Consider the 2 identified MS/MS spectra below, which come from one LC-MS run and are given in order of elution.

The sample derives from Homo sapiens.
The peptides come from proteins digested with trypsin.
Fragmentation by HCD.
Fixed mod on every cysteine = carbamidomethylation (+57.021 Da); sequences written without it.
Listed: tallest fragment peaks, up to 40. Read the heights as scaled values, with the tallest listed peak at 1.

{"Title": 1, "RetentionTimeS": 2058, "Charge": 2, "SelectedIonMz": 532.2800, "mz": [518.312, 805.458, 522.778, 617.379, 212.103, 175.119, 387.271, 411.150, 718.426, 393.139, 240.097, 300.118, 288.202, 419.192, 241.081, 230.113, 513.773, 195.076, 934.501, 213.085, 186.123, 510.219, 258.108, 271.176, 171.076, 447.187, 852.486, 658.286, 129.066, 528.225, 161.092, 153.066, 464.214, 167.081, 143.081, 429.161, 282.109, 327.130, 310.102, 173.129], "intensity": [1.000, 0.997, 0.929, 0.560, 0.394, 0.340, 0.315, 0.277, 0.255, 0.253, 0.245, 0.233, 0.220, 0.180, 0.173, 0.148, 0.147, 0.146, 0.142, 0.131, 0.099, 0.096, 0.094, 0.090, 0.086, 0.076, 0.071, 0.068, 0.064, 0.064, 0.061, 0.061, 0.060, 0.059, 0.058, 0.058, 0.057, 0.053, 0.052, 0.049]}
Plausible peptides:
* QESTVMVLR via the M+1 peak [0.90]
Explained intensity: 70%
Peak identities: y1 at 175.12 | a2 at 230.11 | b2-H2O at 240.10 | b2-NH3 at 241.08 | b2 at 258.11 | y2-NH3 at 271.18 | y2 at 288.20 | b3-H2O at 327.13 | y3 at 387.27 | internal STVM at 419.19 | b4-NH3 at 429.16 | y4 at 518.31 | parent-H2O++ at 522.78 | b5-NH3 at 528.23 | y5 at 617.38 | b6-H2O at 658.29 | y6 at 718.43 | y7 at 805.46 | y8 at 934.50

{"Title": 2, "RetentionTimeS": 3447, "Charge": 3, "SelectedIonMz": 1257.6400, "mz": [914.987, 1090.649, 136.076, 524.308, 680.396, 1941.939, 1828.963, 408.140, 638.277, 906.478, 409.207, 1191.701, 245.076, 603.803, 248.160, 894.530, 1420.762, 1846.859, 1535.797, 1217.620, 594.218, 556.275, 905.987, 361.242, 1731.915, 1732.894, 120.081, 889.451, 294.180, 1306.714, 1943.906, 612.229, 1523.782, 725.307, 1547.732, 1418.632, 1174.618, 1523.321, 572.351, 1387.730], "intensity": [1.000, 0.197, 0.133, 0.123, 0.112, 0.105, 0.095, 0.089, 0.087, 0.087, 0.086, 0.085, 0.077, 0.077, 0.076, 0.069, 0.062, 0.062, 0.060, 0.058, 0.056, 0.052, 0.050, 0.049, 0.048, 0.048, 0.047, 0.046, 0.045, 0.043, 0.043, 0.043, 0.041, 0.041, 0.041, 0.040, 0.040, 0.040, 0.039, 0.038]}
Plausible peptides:
* EDYFGITNLVEHPAQLNPPVDNDTPVTLGVYLTK via the M+1 peak [0.85]
Explained intensity: 82%
Peak identities: immonium F at 120.08 | immonium Y at 136.08 | b2 at 245.08 | y2 at 248.16 | internal PPV at 294.18 | y3 at 361.24 | b3 at 408.14 | internal PPVD at 409.21 | y4 at 524.31 | b5-H2O at 594.22 | b5 at 612.23 | internal PPVDND at 638.28 | y6 at 680.40 | b6 at 725.31 | y8 at 894.53 | y17-H2O++ at 905.99 | y17-NH3++ at 906.48 | y17++ at 914.99 | y10 at 1090.65 | y11 at 1191.70 | y12 at 1306.71 | y13 at 1420.76 | y14 at 1535.80 | y16 at 1731.92 | y17 at 1828.96 | b17 at 1941.94